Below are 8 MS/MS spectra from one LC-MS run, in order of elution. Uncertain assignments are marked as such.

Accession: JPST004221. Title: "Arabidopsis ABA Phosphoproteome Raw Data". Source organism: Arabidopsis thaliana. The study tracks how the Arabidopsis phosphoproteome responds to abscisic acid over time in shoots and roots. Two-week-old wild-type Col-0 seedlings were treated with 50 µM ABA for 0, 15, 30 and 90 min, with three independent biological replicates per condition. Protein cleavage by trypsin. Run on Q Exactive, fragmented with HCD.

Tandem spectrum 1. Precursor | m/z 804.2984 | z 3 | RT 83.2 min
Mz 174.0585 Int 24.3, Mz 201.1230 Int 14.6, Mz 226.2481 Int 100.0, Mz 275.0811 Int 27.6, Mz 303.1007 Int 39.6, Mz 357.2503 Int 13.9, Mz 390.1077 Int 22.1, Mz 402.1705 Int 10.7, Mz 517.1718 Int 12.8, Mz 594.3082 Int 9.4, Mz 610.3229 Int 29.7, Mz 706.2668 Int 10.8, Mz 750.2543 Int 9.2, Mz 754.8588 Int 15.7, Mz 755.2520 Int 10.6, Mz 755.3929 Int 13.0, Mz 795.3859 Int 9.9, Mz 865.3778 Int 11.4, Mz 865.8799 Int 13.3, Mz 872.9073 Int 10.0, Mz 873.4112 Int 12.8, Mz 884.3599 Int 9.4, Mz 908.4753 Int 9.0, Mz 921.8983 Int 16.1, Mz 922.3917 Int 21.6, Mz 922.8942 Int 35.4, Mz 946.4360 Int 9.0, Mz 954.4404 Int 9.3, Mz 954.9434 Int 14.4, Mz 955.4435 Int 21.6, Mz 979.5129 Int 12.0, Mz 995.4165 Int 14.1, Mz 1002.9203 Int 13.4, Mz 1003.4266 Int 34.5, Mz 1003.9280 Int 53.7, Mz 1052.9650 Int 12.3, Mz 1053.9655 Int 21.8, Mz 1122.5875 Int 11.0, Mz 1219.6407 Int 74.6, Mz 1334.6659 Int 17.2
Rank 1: not identified

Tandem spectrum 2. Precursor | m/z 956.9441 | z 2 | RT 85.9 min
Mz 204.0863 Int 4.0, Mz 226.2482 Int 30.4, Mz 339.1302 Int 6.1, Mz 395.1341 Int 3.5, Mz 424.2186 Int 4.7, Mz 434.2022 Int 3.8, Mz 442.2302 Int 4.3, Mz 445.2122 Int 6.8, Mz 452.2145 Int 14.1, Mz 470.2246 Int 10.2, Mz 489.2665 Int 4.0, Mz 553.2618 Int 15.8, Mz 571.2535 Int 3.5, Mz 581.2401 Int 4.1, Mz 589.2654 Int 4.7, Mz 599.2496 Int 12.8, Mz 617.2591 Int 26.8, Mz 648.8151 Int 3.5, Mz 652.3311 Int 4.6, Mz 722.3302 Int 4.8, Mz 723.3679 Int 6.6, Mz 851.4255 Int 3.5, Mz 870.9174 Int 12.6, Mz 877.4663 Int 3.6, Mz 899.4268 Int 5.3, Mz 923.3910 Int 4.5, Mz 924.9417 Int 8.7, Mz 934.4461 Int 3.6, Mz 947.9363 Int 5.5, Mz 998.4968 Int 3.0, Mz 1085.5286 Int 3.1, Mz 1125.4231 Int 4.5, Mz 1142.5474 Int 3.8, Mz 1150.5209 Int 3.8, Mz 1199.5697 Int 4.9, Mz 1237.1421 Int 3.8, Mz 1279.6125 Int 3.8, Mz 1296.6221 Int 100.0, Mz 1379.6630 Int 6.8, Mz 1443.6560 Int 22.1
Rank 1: N[Deamidated]GPSLM[Oxidation]PGGSFQAYDNIK
Probability: 0.99
Could also be: -
Mods: deamidation on N1 and oxidation on M6; Calculated mass: 1911.8673 Da; Bond coverage: 12 of 17; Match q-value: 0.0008; Residues the ladder does not order: P3-L5, D15-K18
Ion assignments:
| m/z | ion |
|---|---|
| 339.1302 | b4-H2O |
| 434.2022 | int. SFQA |
| 442.2302 | a5 |
| 445.2122 | int. PSLM[Oxidation] |
| 452.2145 | b5-H2O |
| 470.2246 | b5 |
| 489.2665 | y4 |
| 553.2618 | b6-CH4SO |
| 589.2654 | a6 |
| 599.2496 | b6-H2O |
| 617.2591 | b6 |
| 648.8151 | y12++ |
| 652.3311 | y5 |
| 722.3302 | y13++ |
| 723.3679 | y6 |
| 851.4255 | y7 |
| 870.9174 | y16++ |
| 899.4268 | y17++ |
| 924.9417 | precursor-CH4SO++ |
| 947.9363 | precursor-H2O++ |
| 998.4968 | y8 |
| 1085.5286 | y9 |
| 1142.5474 | y10 |
| 1199.5697 | y11 |
| 1296.6221 | y12 |
| 1379.6630 | y13-CH4SO |
| 1443.6560 | y13 |

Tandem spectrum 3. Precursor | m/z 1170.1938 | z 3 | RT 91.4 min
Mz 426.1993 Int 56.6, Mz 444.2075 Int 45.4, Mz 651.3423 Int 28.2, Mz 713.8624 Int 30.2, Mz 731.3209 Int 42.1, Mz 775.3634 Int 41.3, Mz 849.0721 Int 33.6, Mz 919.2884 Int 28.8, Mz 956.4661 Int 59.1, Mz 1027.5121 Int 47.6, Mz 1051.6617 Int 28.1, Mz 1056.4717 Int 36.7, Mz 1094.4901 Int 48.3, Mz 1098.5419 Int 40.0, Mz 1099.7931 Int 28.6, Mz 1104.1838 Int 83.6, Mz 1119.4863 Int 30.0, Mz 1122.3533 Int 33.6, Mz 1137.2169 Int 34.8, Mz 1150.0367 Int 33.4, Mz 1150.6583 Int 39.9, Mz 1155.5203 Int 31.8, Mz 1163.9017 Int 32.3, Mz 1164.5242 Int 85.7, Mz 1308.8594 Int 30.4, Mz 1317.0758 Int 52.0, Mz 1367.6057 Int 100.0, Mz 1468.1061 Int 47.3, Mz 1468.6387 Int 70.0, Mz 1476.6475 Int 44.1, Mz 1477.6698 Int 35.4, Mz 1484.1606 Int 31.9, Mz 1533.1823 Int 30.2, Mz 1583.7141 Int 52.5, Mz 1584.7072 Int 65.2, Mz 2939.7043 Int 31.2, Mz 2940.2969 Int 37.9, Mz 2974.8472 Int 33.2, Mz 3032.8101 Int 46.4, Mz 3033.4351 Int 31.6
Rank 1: DNLTLW[Dioxidation]TSDM[Oxidation]QDDAADEIKEAAAPKPTEEQQ
Probability: 0.40
Could also be: something else 0.60
Ion assignments:
| m/z | ion |
|---|---|
| 426.1993 | b4-H2O |
| 444.2075 | b4 |
| 713.8624 | y13++ |
| 731.3209 | y6 |
| 775.3634 | b6 |
| 956.4661 | y8 |
| 1027.5121 | y9 |
| 1098.5419 | y10 |
| 1164.5242 | precursor-NH3+++ |
| 1317.0758 | y24++ |
| 1367.6057 | y25++ |
| 1468.1061 | y26-NH3++ |
| 1476.6475 | y26++ |
| 1533.1823 | y27++ |
| 1583.7141 | y28++ |

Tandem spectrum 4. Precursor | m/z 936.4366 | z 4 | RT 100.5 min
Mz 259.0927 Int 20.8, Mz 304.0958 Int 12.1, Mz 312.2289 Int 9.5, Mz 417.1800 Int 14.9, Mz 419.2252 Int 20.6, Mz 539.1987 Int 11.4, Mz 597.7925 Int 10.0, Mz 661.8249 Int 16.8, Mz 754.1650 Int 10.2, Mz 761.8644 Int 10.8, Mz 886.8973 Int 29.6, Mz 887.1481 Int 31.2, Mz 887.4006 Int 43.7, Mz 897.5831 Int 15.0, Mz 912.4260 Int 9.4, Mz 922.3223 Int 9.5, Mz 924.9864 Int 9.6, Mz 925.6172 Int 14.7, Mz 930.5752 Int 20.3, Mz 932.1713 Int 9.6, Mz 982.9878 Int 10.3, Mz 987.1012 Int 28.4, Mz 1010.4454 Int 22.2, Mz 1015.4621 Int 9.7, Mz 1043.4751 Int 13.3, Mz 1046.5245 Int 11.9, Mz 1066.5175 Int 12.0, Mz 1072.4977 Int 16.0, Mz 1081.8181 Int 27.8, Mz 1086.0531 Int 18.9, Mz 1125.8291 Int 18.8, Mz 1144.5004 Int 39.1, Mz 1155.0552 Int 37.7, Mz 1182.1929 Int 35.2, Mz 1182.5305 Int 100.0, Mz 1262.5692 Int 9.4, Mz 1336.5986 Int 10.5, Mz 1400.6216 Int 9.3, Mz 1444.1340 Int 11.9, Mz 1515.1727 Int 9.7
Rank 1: VVIGMDVAASEFYSEDKTYDLNFKEENNN[Deamidated]GSQK
Probability: 0.70
Could also be: VVIGMDVAASEFYSEDKTYDLN[Deamidated]FKEENNNGSQK 0.05; VVIGMDVAASEFYSEDKTYDLNFKEEN[Deamidated]NNGSQK 0.05; VVIGMDVAASEFYSEDKTYDLNFKEENN[Deamidated]NGSQK 0.05
Ion assignments (best match):
| m/z | ion |
|---|---|
| 304.0958 | int. GMD |
| 312.2289 | b3 |
| 417.1800 | int. IGMD |
| 419.2252 | y4 |
| 761.8644 | y13++ |
| 886.8973 | y31++++ |
| 887.1481 | y31++++ M+1 |
| 887.4006 | y31++++ M+2 |
| 912.4260 | b17-H2O++ |
| 932.1713 | precursor-NH3++++ |
| 1010.4454 | y26+++ |
| 1015.4621 | y17++ |
| 1043.4751 | y27+++ |
| 1081.8181 | y28+++ |
| 1144.5004 | y30+++ |
| 1182.1929 | y31+++ |
| 1182.5305 | y31+++ M+1 |
| 1262.5692 | y21++ |
| 1400.6216 | y23++ |
| 1444.1340 | y24++ |
| 1515.1727 | y26++ |

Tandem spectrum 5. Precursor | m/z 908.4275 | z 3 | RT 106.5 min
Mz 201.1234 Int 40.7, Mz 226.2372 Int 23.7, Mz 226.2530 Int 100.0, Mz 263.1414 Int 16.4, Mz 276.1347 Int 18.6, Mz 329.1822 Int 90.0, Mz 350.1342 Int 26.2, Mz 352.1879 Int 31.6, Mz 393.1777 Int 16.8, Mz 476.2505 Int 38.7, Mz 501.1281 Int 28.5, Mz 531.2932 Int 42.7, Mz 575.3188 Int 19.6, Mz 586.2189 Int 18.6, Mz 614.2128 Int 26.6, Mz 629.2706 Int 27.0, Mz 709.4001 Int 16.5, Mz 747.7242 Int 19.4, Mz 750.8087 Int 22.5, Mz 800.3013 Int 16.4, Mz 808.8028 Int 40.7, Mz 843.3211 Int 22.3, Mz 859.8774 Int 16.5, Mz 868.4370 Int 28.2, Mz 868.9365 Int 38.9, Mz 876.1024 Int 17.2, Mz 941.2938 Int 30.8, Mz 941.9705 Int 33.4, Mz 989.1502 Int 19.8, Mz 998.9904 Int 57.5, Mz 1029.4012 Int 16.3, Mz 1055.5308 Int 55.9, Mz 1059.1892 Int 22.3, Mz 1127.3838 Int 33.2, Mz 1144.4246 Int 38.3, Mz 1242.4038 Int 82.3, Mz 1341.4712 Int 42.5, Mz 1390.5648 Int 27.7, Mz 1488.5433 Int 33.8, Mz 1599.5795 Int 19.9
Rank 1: DAYC[Trioxidation]LLNFGDSITTDHISPAGSIHK
Probability: 0.40
Could also be: something else 0.60
Ion assignments:
| m/z | ion |
|---|---|
| 329.1822 | int. AGSI |
| 350.1342 | b3 |
| 501.1281 | b4 |
| 586.2189 | a5 |
| 614.2128 | b5 |
| 709.4001 | y7 |
| 868.4370 | y17++ |
| 868.9365 | y17++ M+1 |
| 941.9705 | y18++ |
| 998.9904 | y19++ |
| 1055.5308 | y20++ |

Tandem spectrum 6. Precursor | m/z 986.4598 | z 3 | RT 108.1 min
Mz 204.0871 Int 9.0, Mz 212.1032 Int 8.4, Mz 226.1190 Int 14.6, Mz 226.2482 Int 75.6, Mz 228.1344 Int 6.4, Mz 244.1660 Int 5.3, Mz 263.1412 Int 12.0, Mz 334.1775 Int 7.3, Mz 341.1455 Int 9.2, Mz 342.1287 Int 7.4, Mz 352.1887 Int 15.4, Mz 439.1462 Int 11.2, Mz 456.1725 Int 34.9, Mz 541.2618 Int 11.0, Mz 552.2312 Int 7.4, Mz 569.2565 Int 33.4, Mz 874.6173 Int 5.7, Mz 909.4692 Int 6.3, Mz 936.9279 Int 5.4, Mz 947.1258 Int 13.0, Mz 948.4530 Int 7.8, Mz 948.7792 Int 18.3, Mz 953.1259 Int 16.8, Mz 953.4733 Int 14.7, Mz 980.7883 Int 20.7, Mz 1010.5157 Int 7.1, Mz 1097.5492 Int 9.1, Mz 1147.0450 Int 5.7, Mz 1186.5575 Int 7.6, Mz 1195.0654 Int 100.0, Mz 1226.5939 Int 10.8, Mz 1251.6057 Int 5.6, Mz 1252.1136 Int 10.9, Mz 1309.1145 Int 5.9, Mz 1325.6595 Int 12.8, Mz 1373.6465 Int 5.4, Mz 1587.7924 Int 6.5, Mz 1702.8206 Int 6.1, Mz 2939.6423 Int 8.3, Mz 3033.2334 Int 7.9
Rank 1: NPEDIPW[Trp->Kynurenin]AEAGADYVVESTGVFTDKDK
Probability: 0.30
Could also be: something else 0.70
Ion assignments:
| m/z | ion |
|---|---|
| 212.1032 | b2 |
| 263.1412 | int. YV |
| 341.1455 | b3 |
| 342.1287 | int. PED |
| 439.1462 | b4-NH3 |
| 456.1725 | b4 |
| 541.2618 | a5 |
| 552.2312 | b5-NH3 |
| 569.2565 | b5 |
| 909.4692 | y8 |
| 948.4530 | y26+++ |
| 948.7792 | y26+++ M+1 |
| 980.7883 | precursor-NH3+++ |
| 1010.5157 | y9 |
| 1097.5492 | y10 |
| 1186.5575 | y22-NH3++ |
| 1195.0654 | y22++ |
| 1226.5939 | y11 |
| 1251.6057 | y23++ |
| 1252.1136 | y23++ M+1 |
| 1309.1145 | y24++ |
| 1325.6595 | y12 |
| 1373.6465 | y25++ |
| 1587.7924 | y14 |
| 1702.8206 | y15 |

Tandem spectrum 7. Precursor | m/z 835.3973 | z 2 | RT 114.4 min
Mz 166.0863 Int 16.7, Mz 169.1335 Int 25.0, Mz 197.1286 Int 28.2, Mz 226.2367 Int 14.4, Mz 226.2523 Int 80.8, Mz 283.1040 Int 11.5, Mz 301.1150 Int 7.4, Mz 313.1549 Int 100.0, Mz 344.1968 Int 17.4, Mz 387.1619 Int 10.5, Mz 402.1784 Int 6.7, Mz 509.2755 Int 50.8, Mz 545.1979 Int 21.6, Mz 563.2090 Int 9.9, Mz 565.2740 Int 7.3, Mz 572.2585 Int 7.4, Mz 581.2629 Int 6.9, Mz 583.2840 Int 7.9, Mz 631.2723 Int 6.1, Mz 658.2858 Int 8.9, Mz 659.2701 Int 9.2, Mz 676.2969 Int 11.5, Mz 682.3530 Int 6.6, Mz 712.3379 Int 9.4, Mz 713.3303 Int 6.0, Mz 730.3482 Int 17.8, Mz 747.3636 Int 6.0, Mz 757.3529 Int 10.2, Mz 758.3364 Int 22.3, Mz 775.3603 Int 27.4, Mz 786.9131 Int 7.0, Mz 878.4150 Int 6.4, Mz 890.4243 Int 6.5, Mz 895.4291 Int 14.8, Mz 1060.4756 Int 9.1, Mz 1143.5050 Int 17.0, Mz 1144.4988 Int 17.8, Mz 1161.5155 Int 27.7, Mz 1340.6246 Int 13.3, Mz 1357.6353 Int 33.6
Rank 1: EGNFDLVGNNTPVFF
Probability: 0.99
Could also be: -
Mods: none; Calculated mass: 1668.7784 Da; Bond coverage: 8 of 14; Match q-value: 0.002; Residues the ladder does not order: E1-N3, F4-D5, G8-N10, P12-V13
Ion assignments:
| m/z | ion |
|---|---|
| 166.0863 | y1 |
| 169.1335 | int. PV-CO |
| 197.1286 | int. PV |
| 283.1040 | b3-H2O |
| 301.1150 | b3 |
| 313.1549 | y2 |
| 344.1968 | int. PVF |
| 387.1619 | int. GNNT |
| 509.2755 | y4 |
| 545.1979 | b5-H2O |
| 563.2090 | b5 |
| 658.2858 | b6-H2O |
| 659.2701 | b6-NH3 |
| 676.2969 | b6 |
| 747.3636 | a7 |
| 757.3529 | b7-H2O |
| 758.3364 | b7-NH3 |
| 775.3603 | b7 |
| 895.4291 | y8 |
| 1060.4756 | b10 |
| 1143.5050 | b11-H2O |
| 1144.4988 | b11-NH3 |
| 1161.5155 | b11 |
| 1357.6353 | b13 |

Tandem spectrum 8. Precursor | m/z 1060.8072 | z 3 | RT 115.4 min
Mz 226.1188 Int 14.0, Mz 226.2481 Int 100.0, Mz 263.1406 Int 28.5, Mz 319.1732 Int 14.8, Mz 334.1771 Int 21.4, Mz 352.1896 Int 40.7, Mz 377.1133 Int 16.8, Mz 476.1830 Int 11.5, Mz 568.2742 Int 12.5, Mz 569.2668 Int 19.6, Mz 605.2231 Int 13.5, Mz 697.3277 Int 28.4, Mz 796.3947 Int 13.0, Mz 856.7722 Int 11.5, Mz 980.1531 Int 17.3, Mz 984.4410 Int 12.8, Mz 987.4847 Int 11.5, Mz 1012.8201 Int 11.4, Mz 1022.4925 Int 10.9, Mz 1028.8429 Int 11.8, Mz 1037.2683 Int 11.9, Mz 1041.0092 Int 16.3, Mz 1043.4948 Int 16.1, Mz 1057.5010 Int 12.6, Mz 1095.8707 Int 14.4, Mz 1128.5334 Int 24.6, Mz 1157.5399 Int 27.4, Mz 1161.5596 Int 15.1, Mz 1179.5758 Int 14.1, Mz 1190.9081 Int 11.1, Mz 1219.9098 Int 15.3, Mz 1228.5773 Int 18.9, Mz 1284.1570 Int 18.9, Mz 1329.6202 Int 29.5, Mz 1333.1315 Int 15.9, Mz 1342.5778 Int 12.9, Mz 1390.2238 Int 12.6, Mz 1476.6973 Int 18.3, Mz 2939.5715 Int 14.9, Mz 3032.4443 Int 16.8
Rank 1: NDM[Oxidation]VEYFGEQLSGFAFTANGW[Trp->Kynurenin]VQSYGSR
Probability: 0.40
Could also be: something else 0.60
Ion assignments:
| m/z | ion |
|---|---|
| 319.1732 | y3 |
| 377.1133 | b3 |
| 476.1830 | b4 |
| 569.2668 | y5 |
| 605.2231 | b5 |
| 697.3277 | y6 |
| 796.3947 | y7 |
| 1043.4948 | y9 |
| 1157.5399 | y10 |
| 1228.5773 | y11 |
| 1329.6202 | y12 |
| 1342.5778 | b11 |
| 1476.6973 | y13 |